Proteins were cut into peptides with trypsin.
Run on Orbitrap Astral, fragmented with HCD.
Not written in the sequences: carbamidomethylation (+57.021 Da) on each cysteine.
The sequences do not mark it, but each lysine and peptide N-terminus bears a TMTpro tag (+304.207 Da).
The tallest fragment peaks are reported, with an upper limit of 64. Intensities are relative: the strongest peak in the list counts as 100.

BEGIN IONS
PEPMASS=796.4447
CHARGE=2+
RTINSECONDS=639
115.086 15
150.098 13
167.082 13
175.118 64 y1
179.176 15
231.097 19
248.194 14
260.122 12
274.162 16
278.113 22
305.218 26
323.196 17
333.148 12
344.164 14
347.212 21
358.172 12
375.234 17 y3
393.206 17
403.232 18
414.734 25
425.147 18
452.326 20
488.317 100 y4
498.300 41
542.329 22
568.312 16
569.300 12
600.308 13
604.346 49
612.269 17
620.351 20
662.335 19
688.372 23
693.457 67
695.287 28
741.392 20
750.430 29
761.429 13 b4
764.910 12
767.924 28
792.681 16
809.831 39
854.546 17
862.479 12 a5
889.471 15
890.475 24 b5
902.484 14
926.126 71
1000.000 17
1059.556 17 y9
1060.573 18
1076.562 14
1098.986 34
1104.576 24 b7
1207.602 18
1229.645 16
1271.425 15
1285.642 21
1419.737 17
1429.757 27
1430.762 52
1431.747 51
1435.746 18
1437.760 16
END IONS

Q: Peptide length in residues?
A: Length: 11 residues.

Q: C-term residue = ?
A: Arginine, written R.

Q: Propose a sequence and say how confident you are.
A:
#1 LDVEEVDLSLR - high, 99%

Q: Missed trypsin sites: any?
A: Zero missed sites.

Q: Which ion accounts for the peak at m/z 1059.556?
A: The signal at m/z 1059.556 corresponds to y9, namely the last 9 residues (VEEVDLSLR), charge 1+.

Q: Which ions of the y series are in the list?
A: y1, y3, y4 and y9.

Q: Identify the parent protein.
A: Gem-associated protein 4 (GEMIN4, P57678), residues 662 to 672.